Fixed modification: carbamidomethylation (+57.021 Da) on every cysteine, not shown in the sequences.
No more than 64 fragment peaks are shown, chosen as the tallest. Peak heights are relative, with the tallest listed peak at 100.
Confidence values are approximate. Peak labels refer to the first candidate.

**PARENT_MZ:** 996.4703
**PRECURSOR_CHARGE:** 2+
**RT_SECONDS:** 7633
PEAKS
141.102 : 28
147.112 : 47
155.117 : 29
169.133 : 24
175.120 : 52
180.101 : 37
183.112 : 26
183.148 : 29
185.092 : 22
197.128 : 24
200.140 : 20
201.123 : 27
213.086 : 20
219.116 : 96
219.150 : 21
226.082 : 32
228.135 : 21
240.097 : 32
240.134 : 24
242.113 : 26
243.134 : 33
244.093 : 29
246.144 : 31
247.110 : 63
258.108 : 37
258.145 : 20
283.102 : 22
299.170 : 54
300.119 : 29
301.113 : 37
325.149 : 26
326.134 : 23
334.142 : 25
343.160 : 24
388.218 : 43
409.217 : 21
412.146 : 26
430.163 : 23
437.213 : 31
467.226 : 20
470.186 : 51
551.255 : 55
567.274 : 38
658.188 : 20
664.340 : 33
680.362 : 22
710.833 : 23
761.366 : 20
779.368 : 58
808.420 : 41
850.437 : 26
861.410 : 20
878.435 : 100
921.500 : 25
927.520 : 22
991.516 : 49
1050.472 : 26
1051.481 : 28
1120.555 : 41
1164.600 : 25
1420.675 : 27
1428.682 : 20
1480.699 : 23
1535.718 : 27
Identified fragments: 147.112 is y1 +K, 567.274 is y5, 680.362 is y6 +L, 808.420 is y8 +GA, 921.500 is y9 +L, 1164.600 is y11 +QD, 664.340 is y12++ +Y, 1428.682 is y13 +T, 247.110 is b2 +M(+15.99)V, 334.142 is b3 +S, 258.145 is y2-H2O, 183.112 is b2-CH4SO, 219.116 is a2, 299.170 is internal GALG
Likeliest peptide: M(+15.99)VSETTYQDLGALGSFEK - firm, 99%
Modifications: oxidation on M1 | Share of listed intensity explained: 26% | Backbone bonds with an ion: 10 of 17 | Protein: IBR domain-containing protein (CELE_F14F9.4, Q9GUC8) | Location: 618-635 | Neutral mass: 1990.926 Da | Residues whose order the peaks leave open: M1-V2, E4-T5, Q8-D9, G11-A12, G14-E17

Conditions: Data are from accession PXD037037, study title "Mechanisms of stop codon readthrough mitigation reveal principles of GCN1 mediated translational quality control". The study covers Caenorhabditis elegans and Homo sapiens. Enzyme used for proteolysis: trypsin. Acquisition: HCD on Q Exactive HF.